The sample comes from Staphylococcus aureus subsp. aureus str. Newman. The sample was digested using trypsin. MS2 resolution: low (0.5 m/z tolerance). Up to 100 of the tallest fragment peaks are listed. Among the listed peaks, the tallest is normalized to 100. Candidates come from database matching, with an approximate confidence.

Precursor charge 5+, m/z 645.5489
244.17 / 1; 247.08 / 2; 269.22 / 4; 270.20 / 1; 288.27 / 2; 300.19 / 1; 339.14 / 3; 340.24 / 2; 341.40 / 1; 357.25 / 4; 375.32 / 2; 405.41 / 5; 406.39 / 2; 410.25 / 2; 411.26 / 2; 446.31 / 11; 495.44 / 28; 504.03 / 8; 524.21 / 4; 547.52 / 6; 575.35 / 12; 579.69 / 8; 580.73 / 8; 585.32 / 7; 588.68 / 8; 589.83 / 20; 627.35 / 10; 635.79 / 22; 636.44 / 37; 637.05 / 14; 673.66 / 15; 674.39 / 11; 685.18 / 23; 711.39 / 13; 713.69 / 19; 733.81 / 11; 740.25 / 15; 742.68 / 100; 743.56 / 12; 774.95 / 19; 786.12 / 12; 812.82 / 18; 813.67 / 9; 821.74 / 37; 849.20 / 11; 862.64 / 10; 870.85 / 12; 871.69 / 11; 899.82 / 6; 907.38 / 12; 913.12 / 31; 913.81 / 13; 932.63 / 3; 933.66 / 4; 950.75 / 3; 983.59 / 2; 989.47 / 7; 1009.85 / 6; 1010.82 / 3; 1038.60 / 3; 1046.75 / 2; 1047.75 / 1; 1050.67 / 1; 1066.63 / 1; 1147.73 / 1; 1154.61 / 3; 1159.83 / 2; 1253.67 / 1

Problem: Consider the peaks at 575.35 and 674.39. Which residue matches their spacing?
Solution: Delta = 99.04; match: valine (V) (residue mass 99.07).

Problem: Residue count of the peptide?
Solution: 29 residues in total.

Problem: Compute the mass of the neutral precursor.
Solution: 3222.708 Da [(m/z − 1.00728) × 5].

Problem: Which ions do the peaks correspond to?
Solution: 446.31 -> y4, 575.35 -> y5 +E, 674.39 -> y6 +V, 1159.83 -> y10, 742.68 -> y13++ +PVK, 849.20 -> y15++ +NV, 899.82 -> y16++ +T, 1009.85 -> y18++ +GY, 673.66 -> y18+++, 711.39 -> y19+++ +L, 740.25 -> y20+++ +S, 786.12 -> y21+++ +H, 913.12 -> y25+++, 950.75 -> y26+++ +L, 375.32 -> b3 +KMD, 585.32 -> b5 +LP, 547.52 -> b10++, 821.74 -> b15++, 870.85 -> b16++ +V, 357.25 -> b3-H2O, 989.47 -> b9-NH3, 812.82 -> b15-H2O++ or b15-NH3++

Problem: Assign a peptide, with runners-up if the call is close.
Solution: KMDLPNGIHSLGYTNVPVKLDKEVEGTIR
Chance of being right: 99%

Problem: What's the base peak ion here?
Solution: m/z 742.68 corresponds to y13++, i.e. the last 13 residues (PVKLDKEVEGTIR), charge 2+.

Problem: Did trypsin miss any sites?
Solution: Cleavage did not occur after K1, K19 and K22; the total is 3.

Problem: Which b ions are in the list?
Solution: b3, b5, b10, b15 and b16.

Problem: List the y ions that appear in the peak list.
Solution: y4, y5, y6, y10, y13, y15, y16, y18, y19, y20, y21, y25 and y26.